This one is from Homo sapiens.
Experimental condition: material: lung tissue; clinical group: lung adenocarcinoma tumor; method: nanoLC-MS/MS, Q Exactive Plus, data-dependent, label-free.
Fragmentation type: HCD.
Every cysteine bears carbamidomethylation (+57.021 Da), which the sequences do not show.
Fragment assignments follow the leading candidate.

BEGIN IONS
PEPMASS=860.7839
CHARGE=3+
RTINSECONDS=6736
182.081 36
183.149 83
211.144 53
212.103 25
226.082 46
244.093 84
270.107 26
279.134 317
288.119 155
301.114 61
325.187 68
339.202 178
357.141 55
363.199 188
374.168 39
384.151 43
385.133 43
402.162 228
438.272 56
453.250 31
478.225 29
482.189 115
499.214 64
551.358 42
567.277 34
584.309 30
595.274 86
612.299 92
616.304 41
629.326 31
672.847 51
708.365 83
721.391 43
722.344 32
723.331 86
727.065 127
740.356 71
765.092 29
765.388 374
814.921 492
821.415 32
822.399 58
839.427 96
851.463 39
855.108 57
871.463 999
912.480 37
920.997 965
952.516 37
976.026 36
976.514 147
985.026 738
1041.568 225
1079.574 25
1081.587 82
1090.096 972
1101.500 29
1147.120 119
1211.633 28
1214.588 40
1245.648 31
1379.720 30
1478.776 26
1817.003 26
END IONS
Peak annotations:
mz,ion
363.199,y3 +STR
478.225,y4 +D
616.304,y11^2+
672.847,y12^2+ +I
708.365,y13^2+ +A
765.388,y14^2+ +N
814.921,y15^2+ +V
871.463,y16^2+ +L
920.997,y17^2+ +V
985.026,y18^2+ +Q
1041.568,y19^2+ +L
1090.096,y20^2+ +P
1147.120,y21^2+ +N
1211.633,y22^2+ +E
288.119,b3 +TGE
402.162,b4 +N
499.214,b5 +P
612.299,b6 +L
740.356,b7 +Q
839.427,b8 +V
952.516,b9 +L
1101.500,y10-NH3
912.480,y17-NH3^2+
976.026,y18-H2O^2+
976.514,y18-NH3^2+
1081.587,y20-NH3^2+
270.107,b3-H2O
384.151,b4-H2O
385.133,b4-NH3
482.189,b5-NH3
595.274,b6-NH3
722.344,b7-H2O
723.331,b7-NH3
821.415,b8-H2O
822.399,b8-NH3
374.168,a4
855.108,precursor-NH3^3+
183.149,internal-PL-CO
211.144,internal-PL
212.103,internal-NP
226.082,internal-EN-H2O
244.093,internal-EN
301.114,internal-GEN
325.187,internal-NPL
339.202,internal-PLQ
438.272,internal-PLQV
551.358,internal-PLQVL
Match: TGENPLQVLVNAIINSGPREDSTR
Reliability: 99%
Competing matches: nothing close
Mods: none | Theoretical neutral mass: 2579.3303 Da | Precursor mass error: -0.2 ppm | Intensity explained: 89% | Protein match: Small ribosomal subunit protein uS7 (RPS5, P46782) | Position in protein: 104-127 | Measured neutral mass: 2579.330 Da | Order taken from the database: T1-G2, I14-E20, S22-R24